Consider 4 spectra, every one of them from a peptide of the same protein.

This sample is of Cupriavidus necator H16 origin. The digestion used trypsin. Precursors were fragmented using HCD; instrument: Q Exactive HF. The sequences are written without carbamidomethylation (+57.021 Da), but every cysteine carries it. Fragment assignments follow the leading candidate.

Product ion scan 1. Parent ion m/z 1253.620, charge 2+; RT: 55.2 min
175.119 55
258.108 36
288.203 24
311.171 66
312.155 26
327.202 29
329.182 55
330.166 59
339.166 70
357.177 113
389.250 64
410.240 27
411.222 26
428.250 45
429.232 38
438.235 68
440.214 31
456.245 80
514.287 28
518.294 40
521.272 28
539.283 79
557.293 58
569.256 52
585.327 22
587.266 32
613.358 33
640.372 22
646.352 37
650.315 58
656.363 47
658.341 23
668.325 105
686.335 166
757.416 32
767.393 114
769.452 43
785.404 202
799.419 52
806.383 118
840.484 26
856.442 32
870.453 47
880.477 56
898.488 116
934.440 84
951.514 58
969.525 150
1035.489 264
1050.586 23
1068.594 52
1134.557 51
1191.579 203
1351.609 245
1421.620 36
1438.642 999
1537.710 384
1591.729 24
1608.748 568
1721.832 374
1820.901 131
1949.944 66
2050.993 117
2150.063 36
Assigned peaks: 175.119 (y1 +R), 288.203 (y2 +L), 389.250 (y3 +T), 518.294 (y4 +E), 646.352 (y5 +Q), 806.383 (y6 +C), 934.440 (y7 +Q), 1035.489 (y8 +T), 1134.557 (y9 +V), 1191.579 (y10 +G), 1351.609 (y11 +C), 1438.642 (y12 +S), 1537.710 (y13 +V), 1608.748 (y14 +A), 1721.832 (y15 +I), 1820.901 (y16 +V), 1949.944 (y17 +E), 2050.993 (y18 +T), 2150.063 (y19 +V), 258.108 (b3 +EAG), 357.177 (b4 +V), 456.245 (b5 +V), 557.293 (b6 +T), 686.335 (b7 +E), 785.404 (b8 +V), 898.488 (b9 +I), 969.525 (b10 +A), 1068.594 (b11 +V), 1421.620 (y12-NH3), 1591.729 (y14-NH3), 339.166 (b4-H2O), 438.235 (b5-H2O), 539.283 (b6-H2O), 668.325 (b7-H2O), 767.393 (b8-H2O), 880.477 (b9-H2O), 951.514 (b10-H2O), 1050.586 (b11-H2O), 329.182 (a4), 428.250 (a5), 658.341 (a7), 312.155 (int VTE-H2O), 327.202 (int AGVV), 330.166 (int VTE), 429.232 (int VVTE)
Rank 1: EAGVVTEVIAVSCGVTQCQETLR
Estimated probability: 99%

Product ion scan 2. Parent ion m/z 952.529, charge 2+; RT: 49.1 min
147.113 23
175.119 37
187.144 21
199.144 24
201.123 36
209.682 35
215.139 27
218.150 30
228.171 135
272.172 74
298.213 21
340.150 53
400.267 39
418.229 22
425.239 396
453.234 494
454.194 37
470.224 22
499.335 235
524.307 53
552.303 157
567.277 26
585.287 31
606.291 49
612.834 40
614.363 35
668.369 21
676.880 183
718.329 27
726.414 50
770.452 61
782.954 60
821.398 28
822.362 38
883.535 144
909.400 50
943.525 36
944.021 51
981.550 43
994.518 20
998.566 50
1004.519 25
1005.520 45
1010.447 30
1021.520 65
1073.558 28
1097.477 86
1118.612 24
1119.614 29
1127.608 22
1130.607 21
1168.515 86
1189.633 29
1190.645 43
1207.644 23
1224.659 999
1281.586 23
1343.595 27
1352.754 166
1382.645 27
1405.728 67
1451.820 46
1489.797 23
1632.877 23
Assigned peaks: 175.119 (y1 +R), 272.172 (y2 +P), 400.267 (y3 +K), 499.335 (y4 +V), 614.363 (y5 +D), 770.452 (y7 +GV), 883.535 (y8 +L), 998.566 (y9 +D), 1127.608 (y10 +E), 1224.659 (y11 +P), 612.834 (y11 2+), 1352.754 (y12 +K), 676.880 (y12 2+), 1451.820 (y13 +V), 726.414 (y13 2+), 782.954 (y14 2+ +I), 340.150 (b3 +(pyro)-QLD), 453.234 (b4 +I), 552.303 (b5 +V), 1021.520 (b9), 1405.728 (b13), 1632.877 (b15 +VK), 668.369 (y12-NH3 2+), 425.239 (a4), 524.307 (a5), 943.525 (p-H2O 2+), 944.021 (p-NH3 2+), 228.171 (int VK), 470.224 (int KPED)
Rank 1: (pyro)-QLDIVKPEDLGVDVKPR
Estimated probability: 99%

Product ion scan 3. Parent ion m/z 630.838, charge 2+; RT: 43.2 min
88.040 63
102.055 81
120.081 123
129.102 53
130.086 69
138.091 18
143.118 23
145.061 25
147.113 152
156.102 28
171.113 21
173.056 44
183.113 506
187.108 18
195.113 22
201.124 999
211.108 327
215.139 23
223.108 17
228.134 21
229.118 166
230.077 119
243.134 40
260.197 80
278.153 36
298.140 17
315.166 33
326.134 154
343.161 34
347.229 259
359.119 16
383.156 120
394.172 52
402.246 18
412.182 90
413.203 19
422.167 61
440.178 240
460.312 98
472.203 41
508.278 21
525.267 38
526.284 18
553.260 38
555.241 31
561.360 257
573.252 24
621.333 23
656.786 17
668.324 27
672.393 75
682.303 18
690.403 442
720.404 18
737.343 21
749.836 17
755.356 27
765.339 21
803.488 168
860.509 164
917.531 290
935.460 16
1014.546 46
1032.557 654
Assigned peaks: 147.113 (y1 +K), 260.197 (y2 +L), 347.229 (y3 +S), 460.312 (y4 +L), 561.360 (y5 +T), 690.403 (y6 +E), 803.488 (y7 +L), 402.246 (y7 2+), 860.509 (y8 +G), 917.531 (y9 +G), 1032.557 (y10 +D), 229.118 (b2 +EV), 129.102 (y1-H2O), 130.086 (y1-NH3), 672.393 (y6-H2O), 1014.546 (y10-H2O), 211.108 (b2-H2O), 326.134 (b3-H2O), 383.156 (b4-H2O), 440.178 (b5-H2O), 553.260 (b6-H2O), 682.303 (b7-H2O), 102.055 (a1), 201.124 (a2), 143.118 (int GL-CO), 145.061 (int DG-CO), 171.113 (int GL), 173.056 (int DG), 215.139 (int TL), 228.134 (int GGL), 230.077 (int DGG), 243.134 (int LE), 343.161 (int DGGL), 88.040 (imm(D))
Rank 1: EVDGGLETLSLK
Estimated probability: 99%

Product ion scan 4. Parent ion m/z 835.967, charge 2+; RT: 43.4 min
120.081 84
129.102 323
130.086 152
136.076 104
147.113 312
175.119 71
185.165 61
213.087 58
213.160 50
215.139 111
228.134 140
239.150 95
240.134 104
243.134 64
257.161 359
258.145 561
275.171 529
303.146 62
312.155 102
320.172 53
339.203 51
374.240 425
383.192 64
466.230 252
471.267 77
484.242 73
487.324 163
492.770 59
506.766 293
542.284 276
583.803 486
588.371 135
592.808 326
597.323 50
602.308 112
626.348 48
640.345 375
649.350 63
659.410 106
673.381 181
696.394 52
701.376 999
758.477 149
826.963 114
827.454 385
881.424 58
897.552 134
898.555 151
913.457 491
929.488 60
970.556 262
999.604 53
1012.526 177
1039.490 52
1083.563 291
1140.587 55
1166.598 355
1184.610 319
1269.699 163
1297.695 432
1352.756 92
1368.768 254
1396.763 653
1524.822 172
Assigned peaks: 147.113 (y1 +K), 275.171 (y2 +Q), 374.240 (y3 +V), 487.324 (y4 +L), 588.371 (y5 +T), 659.410 (y6 +A), 758.477 (y7 +V), 970.556 (y9 +PD), 471.267 (b5), 602.308 (b6 +M), 701.376 (b7 +V), 913.457 (b9 +PD), 1012.526 (b10 +V), 506.766 (b10 2+), 1083.563 (b11 +A), 542.284 (b11 2+), 1184.610 (b12 +T), 592.808 (b12 2+), 1297.695 (b13 +L), 649.350 (b13 2+), 1396.763 (b14 +V), 1524.822 (b15 +Q), 129.102 (y1-H2O), 130.086 (y1-NH3), 257.161 (y2-H2O), 258.145 (y2-NH3), 1166.598 (b12-H2O), 583.803 (b12-H2O 2+), 640.345 (b13-H2O 2+), 673.381 (a7), 1269.699 (a13), 1368.768 (a14), 826.963 (p-H2O 2+), 827.454 (p-NH3 2+), 185.165 (int LV-CO), 213.087 (int PD), 213.160 (int LV), 215.139 (int TL), 228.134 (int VQ), 312.155 (int VPD), 383.192 (int PDVA), 484.242 (int PDVAT), 597.323 (int PDVATL)
Rank 1: RSAGVMVPDVATLVQK
Estimated probability: 99%

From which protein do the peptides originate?
Electron transfer flavoprotein subunit beta (fixA, Q0KDG0).

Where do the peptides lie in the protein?
EAGVVTEVIAVSCGVTQCQETLR (51-73), EVDGGLETLSLK (158-169), QLDIVKPEDLGVDVKPR (198-214), RSAGVMVPDVATLVQK (226-241).

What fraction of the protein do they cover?
The peptides cover 68 of the 249 residues, i.e. 27%.